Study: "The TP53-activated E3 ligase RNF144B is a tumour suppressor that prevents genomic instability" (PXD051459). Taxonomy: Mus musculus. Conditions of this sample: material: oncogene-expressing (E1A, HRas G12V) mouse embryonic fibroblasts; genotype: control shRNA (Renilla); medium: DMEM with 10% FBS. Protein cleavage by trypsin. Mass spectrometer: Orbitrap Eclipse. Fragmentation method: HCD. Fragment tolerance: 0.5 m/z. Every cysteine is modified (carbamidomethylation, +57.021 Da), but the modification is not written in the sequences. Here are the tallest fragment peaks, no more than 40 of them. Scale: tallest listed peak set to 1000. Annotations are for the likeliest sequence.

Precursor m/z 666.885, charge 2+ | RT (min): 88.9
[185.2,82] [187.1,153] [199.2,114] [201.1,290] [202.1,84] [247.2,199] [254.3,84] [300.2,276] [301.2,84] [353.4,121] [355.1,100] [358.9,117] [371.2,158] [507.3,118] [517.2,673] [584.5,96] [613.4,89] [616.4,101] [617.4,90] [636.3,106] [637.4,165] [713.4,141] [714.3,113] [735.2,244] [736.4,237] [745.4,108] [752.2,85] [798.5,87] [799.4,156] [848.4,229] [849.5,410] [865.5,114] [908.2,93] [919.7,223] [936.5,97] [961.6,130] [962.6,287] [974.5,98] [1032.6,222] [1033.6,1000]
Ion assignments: b2 (201.1), b3 (300.2), b4 (371.2), y4 (507.3), y9^2 (517.2), y5 (636.3), y6 (735.2), y7 (848.4), y8 (961.6), y9 (1032.6)
Assignment: SLVALLVETQMK isolated at M+1 (prob. 90%)
Modifications: none | Calculated monoisotopic mass: 1330.7530 Da | Intensity explained: 33% | Cleavages seen: 7 of 11 | Precursor neutral mass: 1331.755 Da (M+1 peak)